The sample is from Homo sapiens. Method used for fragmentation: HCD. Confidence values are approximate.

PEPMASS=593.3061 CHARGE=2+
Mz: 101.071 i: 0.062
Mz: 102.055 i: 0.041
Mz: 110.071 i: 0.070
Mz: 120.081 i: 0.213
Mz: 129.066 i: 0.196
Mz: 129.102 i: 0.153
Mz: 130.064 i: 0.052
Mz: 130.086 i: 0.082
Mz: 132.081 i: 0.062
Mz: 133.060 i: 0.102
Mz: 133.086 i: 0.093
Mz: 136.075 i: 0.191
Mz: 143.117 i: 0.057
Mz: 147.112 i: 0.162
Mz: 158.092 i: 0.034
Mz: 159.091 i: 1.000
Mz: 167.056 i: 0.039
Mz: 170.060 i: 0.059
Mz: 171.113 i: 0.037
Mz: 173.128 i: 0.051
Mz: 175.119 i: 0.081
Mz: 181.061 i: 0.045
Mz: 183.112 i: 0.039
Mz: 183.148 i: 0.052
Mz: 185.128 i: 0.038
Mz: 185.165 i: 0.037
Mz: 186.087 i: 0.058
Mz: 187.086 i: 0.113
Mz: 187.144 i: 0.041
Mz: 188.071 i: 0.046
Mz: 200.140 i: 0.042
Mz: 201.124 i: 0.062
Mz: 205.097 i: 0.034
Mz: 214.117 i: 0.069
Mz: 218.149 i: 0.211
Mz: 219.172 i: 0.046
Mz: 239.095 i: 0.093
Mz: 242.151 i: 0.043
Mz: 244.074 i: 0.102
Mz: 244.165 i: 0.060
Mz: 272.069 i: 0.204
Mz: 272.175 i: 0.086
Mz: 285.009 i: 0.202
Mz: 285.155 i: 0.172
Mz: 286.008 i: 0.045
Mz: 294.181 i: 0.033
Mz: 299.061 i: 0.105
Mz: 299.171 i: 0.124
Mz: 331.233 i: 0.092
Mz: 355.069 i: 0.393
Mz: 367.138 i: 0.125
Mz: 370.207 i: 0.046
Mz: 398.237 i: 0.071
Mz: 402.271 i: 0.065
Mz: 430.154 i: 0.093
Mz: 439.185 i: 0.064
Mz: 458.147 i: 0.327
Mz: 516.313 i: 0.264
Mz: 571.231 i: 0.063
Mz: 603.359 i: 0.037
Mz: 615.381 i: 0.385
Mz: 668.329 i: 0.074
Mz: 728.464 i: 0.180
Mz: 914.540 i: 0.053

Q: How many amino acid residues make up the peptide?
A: The peptide is 10 residues long.

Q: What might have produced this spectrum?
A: [Gln->pyro-Glu]-QC[Carbamidomethyl]WLVNALAK, 99%

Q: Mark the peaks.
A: y1 (147.112), y2 (218.149), y3 (331.233), y4 (402.271), y5 (516.313), y6 (615.381), y7 (728.464), y8 (914.540), b2 (272.069), b3 (458.147), b4 (571.231), y1-H2O (129.102), y1-NH3 (130.086), y2-H2O (200.140), y2-NH3 (201.124), a2 (244.074), a3 (430.154), internal NA-CO (158.092), internal AL (185.128), internal NA (186.087), internal VN (214.117), internal VNA (285.155), internal NAL (299.171), internal NALA (370.207), internal LVNA (398.237), immonium Q (101.071), immonium W (159.091)

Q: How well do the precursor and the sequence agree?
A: The calculated value is m/z 593.3079, and the resulting error is -3.0 ppm.

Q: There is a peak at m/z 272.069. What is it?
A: That peak, m/z 272.069, is b2: the first 2 residues (QC), charge 1+.

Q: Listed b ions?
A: b2, b3 and b4.

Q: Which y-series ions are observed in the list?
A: y1, y2, y3, y4, y5, y6, y7 and y8.